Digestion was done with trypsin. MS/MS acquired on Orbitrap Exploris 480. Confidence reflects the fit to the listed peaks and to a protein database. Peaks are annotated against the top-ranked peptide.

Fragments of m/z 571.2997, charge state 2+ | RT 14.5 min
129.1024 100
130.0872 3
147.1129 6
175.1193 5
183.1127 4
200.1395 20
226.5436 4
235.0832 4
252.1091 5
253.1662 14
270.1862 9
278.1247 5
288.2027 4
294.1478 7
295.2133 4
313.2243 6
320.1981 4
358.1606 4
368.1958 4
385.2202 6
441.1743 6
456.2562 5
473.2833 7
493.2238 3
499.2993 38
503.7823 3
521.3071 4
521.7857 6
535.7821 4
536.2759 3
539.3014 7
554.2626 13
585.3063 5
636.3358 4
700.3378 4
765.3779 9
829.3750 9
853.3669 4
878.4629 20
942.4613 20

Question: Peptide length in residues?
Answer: 9 amino acid residues.

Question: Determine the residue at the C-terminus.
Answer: That is lysine (K).

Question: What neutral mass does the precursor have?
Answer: Using (m/z − 1.00728) × 2, the mass is 1140.585 Da.

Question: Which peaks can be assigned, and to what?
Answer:
ion	m/z
y(1)-H2O	129.1024
y(1)-NH3	130.0872
y(1)	147.1129
b(2)-NH3	183.1127
b(2)	200.1395
y(2)	294.1478
b(3)-H2O	295.2133
b(3)	313.2243
int(LED)	358.1606
y(8)-CH4SO²⁺	503.7823
y(4)-CH4SO	521.3071
y(8)²⁺	535.7821
precursor-CH4SO²⁺	539.3014
y(4)	585.3063
y(5)-CH4SO	636.3358
y(5)	700.3378
y(6)-CH4SO	765.3779
y(6)	829.3750
y(7)-CH4SO	878.4629
y(7)	942.4613

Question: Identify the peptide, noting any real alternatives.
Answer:
1. AKLEDYKM(ox)K, 99%

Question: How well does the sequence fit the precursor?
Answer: Error 0.0 ppm vs. calculated m/z 571.2997.